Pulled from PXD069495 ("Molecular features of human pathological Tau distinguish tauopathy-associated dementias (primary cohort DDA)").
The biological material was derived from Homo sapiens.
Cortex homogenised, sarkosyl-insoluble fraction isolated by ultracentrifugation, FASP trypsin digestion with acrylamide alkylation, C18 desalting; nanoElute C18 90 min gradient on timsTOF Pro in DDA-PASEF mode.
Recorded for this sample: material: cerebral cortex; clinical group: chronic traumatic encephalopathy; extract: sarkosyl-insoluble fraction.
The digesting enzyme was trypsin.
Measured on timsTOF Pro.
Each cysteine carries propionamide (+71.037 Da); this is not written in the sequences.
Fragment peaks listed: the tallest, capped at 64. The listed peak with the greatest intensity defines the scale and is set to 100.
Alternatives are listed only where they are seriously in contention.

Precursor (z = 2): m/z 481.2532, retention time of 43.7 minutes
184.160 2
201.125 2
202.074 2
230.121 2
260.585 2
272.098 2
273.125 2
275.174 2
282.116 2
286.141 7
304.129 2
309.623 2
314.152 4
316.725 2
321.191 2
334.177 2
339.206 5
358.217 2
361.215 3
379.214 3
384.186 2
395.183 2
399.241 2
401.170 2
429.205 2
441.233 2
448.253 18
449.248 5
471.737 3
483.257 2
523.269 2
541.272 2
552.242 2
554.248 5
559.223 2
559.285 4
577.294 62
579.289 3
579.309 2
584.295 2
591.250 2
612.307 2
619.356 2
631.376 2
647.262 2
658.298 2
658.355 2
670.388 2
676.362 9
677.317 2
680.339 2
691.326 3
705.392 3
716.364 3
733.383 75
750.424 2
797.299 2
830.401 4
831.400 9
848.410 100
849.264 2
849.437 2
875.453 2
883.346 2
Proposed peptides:
* IDGVESVSR, confident
Formula: C39H68N12O16
Precursor error: +4.4 ppm
Share of listed intensity explained: 70%
Cleavages seen: 6 of 8
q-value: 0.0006
Species: Homo sapiens
Identified fragments:
184.160 2 unassigned
201.125 2 a2
202.074 2 unassigned
230.121 2 unassigned
260.585 2 unassigned
272.098 2 unassigned
273.125 2 unassigned
275.174 2 unassigned
282.116 2 unassigned
286.141 7 b3
304.129 2 unassigned
309.623 2 unassigned
314.152 4 unassigned
316.725 2 unassigned
321.191 2 unassigned
334.177 2 unassigned
339.206 5 unassigned
358.217 2 unassigned
361.215 3 y3
379.214 3 unassigned
384.186 2 unassigned
395.183 2 unassigned
399.241 2 unassigned
401.170 2 unassigned
429.205 2 unassigned
441.233 2 unassigned
448.253 18 y4
449.248 5 unassigned
471.737 3 unassigned
483.257 2 unassigned
523.269 2 unassigned
541.272 2 unassigned
552.242 2 unassigned
554.248 5 unassigned
559.223 2 unassigned
559.285 4 y5-18
577.294 62 y5
579.289 3 unassigned
579.309 2 unassigned
584.295 2 unassigned
591.250 2 unassigned
612.307 2 unassigned
619.356 2 unassigned
631.376 2 unassigned
647.262 2 unassigned
658.298 2 unassigned
658.355 2 y6-18
670.388 2 unassigned
676.362 9 y6
677.317 2 unassigned
680.339 2 unassigned
691.326 3 unassigned
705.392 3 unassigned
716.364 3 unassigned
733.383 75 y7
750.424 2 unassigned
797.299 2 unassigned
830.401 4 y8-18
831.400 9 unassigned
848.410 100 y8
849.264 2 unassigned
849.437 2 unassigned
875.453 2 unassigned
883.346 2 unassigned